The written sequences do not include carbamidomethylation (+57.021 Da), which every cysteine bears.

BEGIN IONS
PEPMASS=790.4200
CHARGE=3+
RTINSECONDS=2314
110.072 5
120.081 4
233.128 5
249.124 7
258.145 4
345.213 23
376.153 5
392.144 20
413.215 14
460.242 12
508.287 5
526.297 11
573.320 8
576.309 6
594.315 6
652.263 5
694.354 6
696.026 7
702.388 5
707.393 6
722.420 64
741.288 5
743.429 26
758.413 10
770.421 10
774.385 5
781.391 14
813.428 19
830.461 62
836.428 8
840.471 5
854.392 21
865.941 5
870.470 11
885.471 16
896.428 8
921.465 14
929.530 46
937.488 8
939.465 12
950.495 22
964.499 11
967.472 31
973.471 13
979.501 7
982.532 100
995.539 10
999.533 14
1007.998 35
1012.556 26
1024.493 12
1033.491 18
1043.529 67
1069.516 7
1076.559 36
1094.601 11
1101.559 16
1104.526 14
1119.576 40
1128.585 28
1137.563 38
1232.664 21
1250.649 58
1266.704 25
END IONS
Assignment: LGIADCLSHGLLHPYPVLHEK (99%)
PTMs: only the fixed ones | Elemental formula: C108H169N29O29S | Calculated mass: 2368.2362 Da | Error: +0.8 ppm | Order taken from the database: G2-I3, L7-S8, P16-V17, H19-K21
Fragment assignments: y3 413.215, y4 526.297, y6 722.420, y7 885.471, y8 982.532, y9 1119.576, y10 1232.664, y13++ 770.421, y15++ 870.470, y16++ 950.495, y17++ 1007.998, y18++ 1043.529, y20++ 1128.585, b9 967.472, b10 1024.493, b11 1137.563, b12 1250.649, b13++ 694.354, y2-H2O 258.145, y4-H2O 508.287, a9 939.465, int. PVLHE 576.309, immonium H 110.072

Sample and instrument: Taxonomy: Polytomella sp. SAG 198.80. Sample conditions: strain: SAG 198.80; material: cells; medium: HBP medium with butyrate (1 gC/L); time: exponential growth phase. Digest: trypsin. Mass spectrometer: Q Exactive HF.